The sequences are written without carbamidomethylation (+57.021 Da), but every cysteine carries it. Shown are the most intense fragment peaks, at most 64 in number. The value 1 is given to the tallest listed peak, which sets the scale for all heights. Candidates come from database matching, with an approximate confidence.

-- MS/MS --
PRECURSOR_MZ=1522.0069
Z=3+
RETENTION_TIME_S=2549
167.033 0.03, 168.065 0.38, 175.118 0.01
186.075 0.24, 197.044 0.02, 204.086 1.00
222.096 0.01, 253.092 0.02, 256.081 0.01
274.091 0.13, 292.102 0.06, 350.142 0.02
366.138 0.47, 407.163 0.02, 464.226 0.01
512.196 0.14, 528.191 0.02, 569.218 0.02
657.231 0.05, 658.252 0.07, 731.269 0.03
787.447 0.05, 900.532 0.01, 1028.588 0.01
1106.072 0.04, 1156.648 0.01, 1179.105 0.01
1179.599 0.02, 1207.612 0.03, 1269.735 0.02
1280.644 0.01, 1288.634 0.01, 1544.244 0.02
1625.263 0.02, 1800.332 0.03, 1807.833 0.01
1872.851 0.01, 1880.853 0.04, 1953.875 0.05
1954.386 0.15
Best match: DHN[Glycan:HexNAc5Hex5Fuc1NeuAc2]ATSILQQLPLLSAMR via the M+2 peak
Match confidence: very likely
Molecular formula: C184H305N33O97S | Theoretical neutral mass: 4560.9669 Da | Cleavages seen: 8 of 17 | Observed mass: 4562.999 Da (M+2 peak)
Interpreted peaks:
mz,ion
168.065,oxonium HexNAc-2H2O
175.118,y1
186.075,oxonium HexNAc-H2O
204.086,oxonium HexNAc
253.092,b2
274.091,oxonium NeuAc-H2O
292.102,oxonium NeuAc
366.138,oxonium HexHexNAc
464.226,y4
512.196,oxonium HexHexNAcFuc
528.191,oxonium Hex2HexNAc
657.231,oxonium HexHexNAcNeuAc
787.447,y7
900.532,y8
1028.588,y9
1106.072,Y1++
1156.648,y10
1179.105,Y1+Fuc++
1179.599,Y1+Fuc++ isotope
1207.612,Y2++
1269.735,y11
1280.644,Y2+Fuc++
1288.634,Y3++

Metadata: Digestion was done with trypsin. Frag. method: HCD.